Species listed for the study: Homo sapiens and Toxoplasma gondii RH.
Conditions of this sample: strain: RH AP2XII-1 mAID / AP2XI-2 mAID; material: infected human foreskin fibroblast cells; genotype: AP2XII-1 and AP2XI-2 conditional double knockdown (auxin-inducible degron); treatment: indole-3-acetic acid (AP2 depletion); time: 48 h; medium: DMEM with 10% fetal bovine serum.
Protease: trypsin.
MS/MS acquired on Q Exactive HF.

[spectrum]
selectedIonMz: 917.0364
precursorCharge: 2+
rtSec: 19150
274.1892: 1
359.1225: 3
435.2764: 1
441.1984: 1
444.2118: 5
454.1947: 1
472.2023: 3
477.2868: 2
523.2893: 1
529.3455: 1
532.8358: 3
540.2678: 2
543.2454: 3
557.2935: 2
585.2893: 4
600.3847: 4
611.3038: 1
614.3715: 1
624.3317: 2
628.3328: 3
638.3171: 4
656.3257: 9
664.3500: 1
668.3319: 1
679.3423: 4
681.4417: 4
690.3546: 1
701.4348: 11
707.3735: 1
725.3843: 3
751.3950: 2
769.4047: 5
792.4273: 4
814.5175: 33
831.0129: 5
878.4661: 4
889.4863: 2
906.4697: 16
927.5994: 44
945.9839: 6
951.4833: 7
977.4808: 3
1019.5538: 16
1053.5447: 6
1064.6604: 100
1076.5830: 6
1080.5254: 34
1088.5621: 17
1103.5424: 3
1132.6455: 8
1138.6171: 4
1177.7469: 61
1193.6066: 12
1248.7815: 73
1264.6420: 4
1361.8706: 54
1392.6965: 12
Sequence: GDEGILALHILTAQLIR
How sure: 99%
Not ruled out: -
Elemental formula: C82H141N23O24
Precursor mass error: +3.4 ppm
Share of listed intensity explained: 76%
Backbone bonds with an ion: 11 of 16
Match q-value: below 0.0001
Protein: Polymorphic pseudokinase ROP5 (ROP5, F2YGR7)
Residues: 359-375
Peak identities: 359.1225 -> b4, 444.2118 -> a5, 454.1947 -> b5-H2O, 472.2023 -> b5, 529.3455 -> y4, 532.8358 -> y9^2, 557.2935 -> a6, 585.2893 -> b6, 600.3847 -> y5, 628.3328 -> a7, 638.3171 -> b7-H2O, 656.3257 -> b7, 681.4417 -> y12^2, 701.4348 -> y6, 751.3950 -> b8-H2O, 769.4047 -> b8, 814.5175 -> y7, 831.0129 -> y15^2, 906.4697 -> b9, 927.5994 -> y8, 1019.5538 -> b10, 1064.6604 -> y9, 1132.6455 -> b11, 1177.7469 -> y10, 1248.7815 -> y11, 1361.8706 -> y12